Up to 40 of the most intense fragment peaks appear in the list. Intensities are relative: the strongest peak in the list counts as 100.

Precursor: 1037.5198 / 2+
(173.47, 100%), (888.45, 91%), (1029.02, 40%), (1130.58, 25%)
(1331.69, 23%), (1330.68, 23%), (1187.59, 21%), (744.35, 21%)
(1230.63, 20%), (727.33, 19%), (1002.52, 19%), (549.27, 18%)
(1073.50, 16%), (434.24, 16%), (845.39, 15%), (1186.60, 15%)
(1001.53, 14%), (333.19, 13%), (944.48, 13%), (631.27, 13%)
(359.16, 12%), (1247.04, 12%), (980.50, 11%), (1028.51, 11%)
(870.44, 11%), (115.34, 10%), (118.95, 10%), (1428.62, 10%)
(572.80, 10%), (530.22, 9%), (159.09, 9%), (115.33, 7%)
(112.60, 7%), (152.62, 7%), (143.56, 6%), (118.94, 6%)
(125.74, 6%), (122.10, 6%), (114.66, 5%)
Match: DKDGNTITVEIPLEDTWK (99%)
Chemical formula: C91H144N22O33; Calculated monoisotopic mass: 2073.0266 Da; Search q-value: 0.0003; Residues whose order the peaks leave open: D1-D3, G4-N5, P12-E14, W17-K18
Assigned peaks: 159.09 W immonium, 333.19 y(2), 359.16 b(3), 434.24 y(3), 530.22 b(5), 549.27 y(4), 631.27 b(6), 727.33 b(7)-NH3, 744.35 b(7), 845.39 b(8), 870.44 y(7)-H2O, 888.45 y(7), 944.48 b(9), 1001.53 y(8), 1028.51 parent-H2O²⁺, 1029.02 parent-NH3²⁺, 1073.50 b(10), 1130.58 y(9), 1186.60 b(11), 1187.59 b(11) 13C, 1330.68 y(11), 1331.69 y(11) 13C

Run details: The material is from Schizosaccharomyces japonicus. The sample: material: vegetative cells; genotype: Pab2-TurboID fusion; treatment: bait: Pab2-TurboID proximity labeling; extract: streptavidin enrichment of biotinylated proteins. Peptides were produced with trypsin as the protease. Precursors were fragmented using HCD; instrument: Orbitrap Fusion.